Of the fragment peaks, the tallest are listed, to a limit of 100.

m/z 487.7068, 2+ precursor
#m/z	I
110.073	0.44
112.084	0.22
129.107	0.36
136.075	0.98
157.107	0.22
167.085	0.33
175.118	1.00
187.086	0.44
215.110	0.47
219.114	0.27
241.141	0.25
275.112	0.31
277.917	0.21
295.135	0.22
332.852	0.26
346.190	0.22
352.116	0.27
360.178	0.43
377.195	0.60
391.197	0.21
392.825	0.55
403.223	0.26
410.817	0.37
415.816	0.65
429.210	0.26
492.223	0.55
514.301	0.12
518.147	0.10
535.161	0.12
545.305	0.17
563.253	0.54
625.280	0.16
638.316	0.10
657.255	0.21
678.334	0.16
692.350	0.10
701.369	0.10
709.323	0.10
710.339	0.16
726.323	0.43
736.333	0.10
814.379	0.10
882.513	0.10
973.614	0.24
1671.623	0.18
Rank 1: M[+15.9949]TYADAMR - secure, 99%
Modified residues: oxidation on M1
Elemental formula: C39H63N11O14S2
Theoretical neutral mass: 973.3997 Da
Backbone bonds with an ion: 5 of 7
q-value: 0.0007
Taxon: Corynebacterium glutamicum
Matched peaks:
136.08,Imm-Y
157.11,y1-H2O
175.12,y1
377.20,y3
492.22,y4
563.25,y5
726.32,y6

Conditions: Sample source (organism): Corynebacterium glutamicum ATCC 13032. The study examines how the soil bacterium Corynebacterium glutamicum adjusts its proteome to iron limitation during growth in glucose minimal medium. Wild-type cells were grown with regular (36 µM) or low (1 µM) iron in biological triplicates, with technical replicates, and harvested in late exponential phase. They were analysed by shotgun nanoLC-MS/MS and SWATH-MS quantification. Sample conditions: strain: ATCC 13032; genotype: wild type; material: cells; medium: glucose minimal medium; time: late exponential phase; treatment: regular iron; dose: 36 µM iron. Digestion of the proteins employed trypsin. The experiment used TripleTOF 6600 as its mass spectrometer.